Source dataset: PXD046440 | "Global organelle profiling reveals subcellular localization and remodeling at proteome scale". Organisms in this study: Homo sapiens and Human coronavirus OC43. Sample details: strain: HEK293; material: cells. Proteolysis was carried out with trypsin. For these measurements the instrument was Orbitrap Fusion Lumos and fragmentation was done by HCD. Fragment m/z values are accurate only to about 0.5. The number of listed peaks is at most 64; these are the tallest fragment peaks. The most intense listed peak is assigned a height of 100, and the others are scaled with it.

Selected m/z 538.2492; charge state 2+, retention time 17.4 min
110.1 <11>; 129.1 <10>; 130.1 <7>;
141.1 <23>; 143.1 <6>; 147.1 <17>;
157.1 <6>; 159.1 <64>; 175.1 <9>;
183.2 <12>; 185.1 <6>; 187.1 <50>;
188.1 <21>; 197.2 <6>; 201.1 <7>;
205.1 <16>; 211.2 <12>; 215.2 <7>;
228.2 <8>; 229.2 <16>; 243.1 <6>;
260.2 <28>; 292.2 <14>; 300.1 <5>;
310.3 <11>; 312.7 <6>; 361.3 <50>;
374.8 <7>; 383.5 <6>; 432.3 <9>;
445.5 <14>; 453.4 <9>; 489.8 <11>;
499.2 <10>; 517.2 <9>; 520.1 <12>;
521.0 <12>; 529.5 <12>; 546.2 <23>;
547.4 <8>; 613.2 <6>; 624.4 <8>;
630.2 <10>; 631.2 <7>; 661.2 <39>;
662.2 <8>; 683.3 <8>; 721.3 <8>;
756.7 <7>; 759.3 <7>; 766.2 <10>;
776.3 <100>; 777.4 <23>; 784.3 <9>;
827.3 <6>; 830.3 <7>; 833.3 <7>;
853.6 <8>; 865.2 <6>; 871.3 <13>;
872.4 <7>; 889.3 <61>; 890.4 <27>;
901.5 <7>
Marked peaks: 147.1 y1, 260.2 y2, 432.3 y4, 546.2 y5, 661.2 y6, 776.3 y7, 889.3 y8, 445.5 y8(2+), 187.1 b2, 300.1 b3, 129.1 y1-18, 243.1 y2-17, 759.3 y7-17, 871.3 y8-18, 683.3 b7-18, 159.1 a2, 529.5 p-18(2+), 547.4 y5 iso1, 662.2 y6 iso1, 777.4 y7 iso1, 890.4 y8 iso1
Peptide matches:
#1 GELDDNGDLK 99%
Modifications: none | Formula: C43H70N12O20 | Bond coverage: 7 of 9 | Residues the ladder does not order: G1-E2, G7-D8